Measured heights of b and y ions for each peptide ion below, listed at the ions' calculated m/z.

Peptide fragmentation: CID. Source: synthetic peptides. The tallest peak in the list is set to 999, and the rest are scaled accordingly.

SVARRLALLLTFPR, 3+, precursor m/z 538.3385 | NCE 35
175.119 120 y1+
187.108 60 b2+
258.145 10 b3+
260.648 10 y4++
272.172 130 y2+
285.677 200 b5++
317.190 10 y5++
342.219 90 b6++
377.738 140 b7++
414.246 40 b4+
419.240 260 y3+
430.274 210 y7++
434.280 170 b8++
465.792 40 y8++
490.822 360 b9++
520.288 999 y4+
522.334 90 y9++
547.364 120 b10++
570.347 30 b5+
597.888 350 b11++
600.385 170 y10++
633.372 989 y5+
671.422 979 b12++
678.435 20 y11++
683.431 40 b6+
713.954 70 y12++
719.948 170 b13++
746.456 420 y6+
754.468 50 b7+
763.488 30 y13++
859.540 150 y7+
867.552 20 b8+
930.577 60 y8+
980.636 10 b9+
1043.661 70 y9+

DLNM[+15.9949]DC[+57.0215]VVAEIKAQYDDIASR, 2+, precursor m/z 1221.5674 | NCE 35
446.272 307 y4+
561.299 538 y5+
676.326 154 y6+
839.389 384 y7+
919.459 692 y16++
963.391 154 b8+
967.448 307 y8+
1034.428 77 b9+
1038.485 999 y9+
1050.490 154 y18++
1090.996 154 b19++
1107.512 230 y19++
1163.471 307 b10+
1166.580 845 y10+
1276.555 77 b11+
1279.664 461 y11+
1408.707 230 y12+
1475.687 154 b13+
1479.744 538 y13+
1578.812 230 y14+
1603.745 154 b14+
1881.836 77 b16+

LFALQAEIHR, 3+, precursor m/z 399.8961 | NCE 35
261.160 110 b2+
313.174 10 y5++
332.197 20 b3+
377.204 30 y6++
425.262 10 y3+
433.746 50 y7++
469.264 999 y8++
542.799 240 y9++
625.342 20 y5+

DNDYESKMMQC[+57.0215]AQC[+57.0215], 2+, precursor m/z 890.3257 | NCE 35
307.107 107 y2+
345.104 48 b3+
378.144 83 y3+
508.167 36 b4+
538.175 345 y4+
557.713 12 b9++
621.742 24 b10++
636.746 24 y10++
637.210 143 b5+
666.233 333 y5+
701.757 83 b11++
718.277 59 y11++
724.242 119 b6+
737.276 262 b12++
775.791 95 y12++
797.274 262 y6+
801.305 999 b13++
832.812 309 y13++
852.337 214 b7+
928.314 202 y7+
983.378 226 b8+
1056.409 107 y8+
1114.418 571 b9+
1143.441 250 y9+
1242.477 654 b10+
1272.484 107 y10+
1402.507 202 b11+
1435.547 24 y11+
1473.544 369 b12+
1601.603 178 b13+

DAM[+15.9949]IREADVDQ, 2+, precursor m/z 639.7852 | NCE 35
262.103 360 y2+
334.107 50 b3+
361.172 70 y3+
447.191 30 b4+
459.703 30 b8++
473.235 10 y8++
476.199 150 y4+
509.237 80 b9++
547.236 160 y5+
566.751 150 b10++
582.272 40 y10++
603.292 120 b5+
676.278 60 y6+
732.334 70 b6+
803.372 410 b7+
832.380 90 y7+
918.399 240 b8+
945.464 50 y8+
1017.467 999 b9+
1132.494 350 b10+

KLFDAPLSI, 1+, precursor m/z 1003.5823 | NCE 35
389.255 150 b3+
429.271 290 y4+
500.308 270 y5+
504.282 360 b4+
575.319 999 b5+
615.335 20 y6+
672.372 50 b6+
762.403 80 y7+
785.456 539 b7+
872.488 799 b8+
875.487 70 y8+

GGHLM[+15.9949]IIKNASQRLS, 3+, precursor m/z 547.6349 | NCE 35
219.134 10 y2+
252.109 110 b3+
295.666 20 y5++
313.160 20 b6++
365.193 80 b4+
369.702 10 b7++
375.235 50 y3+
388.206 40 y7++
433.749 50 b8++
452.254 180 y8++
490.771 120 b9++
503.294 340 y4+
508.796 80 y9++
512.229 200 b5+
526.289 999 b10++
565.338 60 y10++
569.805 60 b11++
590.326 340 y5+
625.313 150 b6+
638.856 270 y11++
661.363 230 y6+
695.398 400 y12++
711.885 50 b13++
738.397 290 b7+
763.927 20 y13++
768.427 70 b14++
775.406 320 y7+
866.492 70 b8+
903.501 60 y8+

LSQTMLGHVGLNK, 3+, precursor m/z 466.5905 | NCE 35
201.123 180 b2+
329.182 10 b3+
334.198 30 y6++
362.709 130 y7++
419.251 150 y8++
430.230 30 b4+
431.261 70 y4+
434.721 20 b8++
484.771 100 y9++
530.330 40 y5+
535.295 360 y10++
561.270 20 b5+
599.324 709 y11++
626.329 40 b12++
642.840 999 y12++
724.410 40 y7+
837.494 20 y8+

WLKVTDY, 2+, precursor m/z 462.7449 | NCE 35
182.081 333 y1+
297.108 233 y2+
300.171 300 b2+
372.208 100 b6++
398.156 67 y3+
428.266 67 b3+
497.224 67 y4+
527.334 67 b4+
625.319 999 y5+
628.382 166 b5+
738.403 200 y6+
743.409 466 b6+

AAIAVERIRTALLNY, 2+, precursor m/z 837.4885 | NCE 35
256.166 20 b3+
296.124 20 y2+
327.203 30 b4+
409.208 10 y3+
426.271 30 b5+
482.285 10 y8++
490.804 50 b9++
541.327 30 b10++
555.314 30 b6+
560.335 310 y9++
576.846 50 b11++
624.857 50 y10++
633.388 100 b12++
674.391 30 y11++
689.930 120 b13++
694.377 40 y6+
709.909 50 y12++
711.415 110 b7+
746.952 999 b14++
766.451 60 y13++
801.970 30 y14++
824.499 30 b8+
850.478 70 y7+
963.562 160 y8+
980.600 50 b9+
1119.663 30 y9+
1248.706 210 y10+